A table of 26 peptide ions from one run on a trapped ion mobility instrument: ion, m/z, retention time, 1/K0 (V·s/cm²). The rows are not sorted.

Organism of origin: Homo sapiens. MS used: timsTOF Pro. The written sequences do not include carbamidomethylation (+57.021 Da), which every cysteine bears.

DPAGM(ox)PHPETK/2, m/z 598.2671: 13.1 min, 1/K0 0.868
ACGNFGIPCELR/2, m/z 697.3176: 56.0 min, 1/K0 0.957
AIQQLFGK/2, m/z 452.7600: 44.9 min, 1/K0 0.807
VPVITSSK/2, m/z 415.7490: 25.7 min, 1/K0 0.765
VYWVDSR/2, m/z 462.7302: 39.5 min, 1/K0 0.826
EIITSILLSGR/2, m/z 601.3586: 76.1 min, 1/K0 0.925
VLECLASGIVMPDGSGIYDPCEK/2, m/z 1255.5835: 83.3 min, 1/K0 1.295
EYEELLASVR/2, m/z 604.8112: 58.7 min, 1/K0 0.913
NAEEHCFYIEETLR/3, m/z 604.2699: 51.9 min, 1/K0 0.839
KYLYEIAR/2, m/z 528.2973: 35.8 min, 1/K0 0.904
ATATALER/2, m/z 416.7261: 17.1 min, 1/K0 0.777
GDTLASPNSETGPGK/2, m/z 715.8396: 26.8 min, 1/K0 0.953
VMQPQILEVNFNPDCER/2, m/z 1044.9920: 74.1 min, 1/K0 1.182
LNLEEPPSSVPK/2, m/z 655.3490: 47.4 min, 1/K0 0.962
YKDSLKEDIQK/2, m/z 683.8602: 21.4 min, 1/K0 0.970
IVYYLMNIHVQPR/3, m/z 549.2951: 65.0 min, 1/K0 0.882
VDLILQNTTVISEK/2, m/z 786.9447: 66.1 min, 1/K0 1.064
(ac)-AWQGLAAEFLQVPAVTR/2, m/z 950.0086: 110.7 min, 1/K0 1.214
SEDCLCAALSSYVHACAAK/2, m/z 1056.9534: 65.9 min, 1/K0 1.262
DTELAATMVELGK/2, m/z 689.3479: 67.3 min, 1/K0 1.035
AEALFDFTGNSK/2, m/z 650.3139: 60.7 min, 1/K0 0.950
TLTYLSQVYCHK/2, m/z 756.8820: 48.0 min, 1/K0 1.047
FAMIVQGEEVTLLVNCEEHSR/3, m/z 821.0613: 79.6 min, 1/K0 1.057
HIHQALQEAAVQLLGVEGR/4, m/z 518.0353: 65.4 min, 1/K0 0.853
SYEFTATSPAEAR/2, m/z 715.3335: 41.5 min, 1/K0 0.977
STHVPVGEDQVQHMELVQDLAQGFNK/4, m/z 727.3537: 73.1 min, 1/K0 0.987